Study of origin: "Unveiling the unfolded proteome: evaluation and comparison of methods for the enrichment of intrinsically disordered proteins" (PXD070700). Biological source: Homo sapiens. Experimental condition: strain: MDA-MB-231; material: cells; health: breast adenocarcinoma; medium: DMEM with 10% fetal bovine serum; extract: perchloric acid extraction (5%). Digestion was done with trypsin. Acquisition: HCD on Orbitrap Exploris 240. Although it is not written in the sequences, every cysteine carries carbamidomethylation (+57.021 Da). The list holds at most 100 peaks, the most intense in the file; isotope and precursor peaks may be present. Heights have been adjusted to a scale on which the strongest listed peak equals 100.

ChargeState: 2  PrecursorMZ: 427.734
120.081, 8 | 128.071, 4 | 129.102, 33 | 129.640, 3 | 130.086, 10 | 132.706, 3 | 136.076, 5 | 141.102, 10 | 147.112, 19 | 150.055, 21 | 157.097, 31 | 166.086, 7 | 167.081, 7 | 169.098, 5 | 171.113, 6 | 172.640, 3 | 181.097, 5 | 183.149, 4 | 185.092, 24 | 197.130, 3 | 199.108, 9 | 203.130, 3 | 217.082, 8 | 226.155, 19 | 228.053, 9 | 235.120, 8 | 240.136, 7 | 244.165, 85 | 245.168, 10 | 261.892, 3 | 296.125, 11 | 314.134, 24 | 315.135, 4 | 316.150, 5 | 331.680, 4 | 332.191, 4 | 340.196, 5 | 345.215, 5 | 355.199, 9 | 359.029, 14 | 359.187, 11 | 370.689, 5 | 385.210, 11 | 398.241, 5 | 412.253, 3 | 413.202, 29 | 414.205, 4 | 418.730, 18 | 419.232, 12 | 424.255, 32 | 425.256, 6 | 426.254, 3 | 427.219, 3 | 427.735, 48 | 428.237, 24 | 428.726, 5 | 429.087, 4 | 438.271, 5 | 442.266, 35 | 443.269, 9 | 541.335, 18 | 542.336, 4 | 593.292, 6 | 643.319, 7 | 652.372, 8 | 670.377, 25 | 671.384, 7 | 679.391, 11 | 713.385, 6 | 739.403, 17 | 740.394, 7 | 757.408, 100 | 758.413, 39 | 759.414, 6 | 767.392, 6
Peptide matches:
1) PSEVPTPK, probability 0.99
Theoretical neutral mass: 853.4545 Da | Matched intensity: 78% | Cleavages seen: 7 of 7 | Protein match: High mobility group protein HMG-I/HMG-Y (HMGA1, P17096) | Location: 48-55 | Precursor neutral mass: 853.453 Da | Cleavage: one end was not made by the enzyme | Order not shown by the fragments: none
Marked peaks: 147.112: y1; 244.165: y2; 345.215: y3; 442.266: y4; 541.335: y5; 670.377: y6; 757.408: y7; 185.092: b2; 314.134: b3; 413.202: b4; 129.102: y1-H2O; 130.086: y1-NH3; 226.155: y2-H2O; 424.255: y4-H2O; 652.372: y6-H2O; 739.403: y7-H2O; 167.081: b2-H2O; 296.125: b3-H2O; 593.292: b6-H2O; 157.097: a2; 385.210: a4; 418.730: p-H2O²⁺; 427.735: p²⁺; 171.113: internal PT-CO; 181.097: internal PT-H2O; 197.130: internal VP; 199.108: internal PT; 217.082: internal SE; 316.150: internal SEV; 427.219: internal EVPT; 245.168: y2 M+1; 315.135: b3 M+1; 414.205: b4 M+1; 419.232: p-H2O²⁺ M+1; 425.256: y4-H2O M+1; 428.237: p²⁺ M+1; 443.269: y4 M+1; 542.336: y5 M+1; 671.384: y6 M+1; 758.413: y7 M+1; 759.414: y7 M+2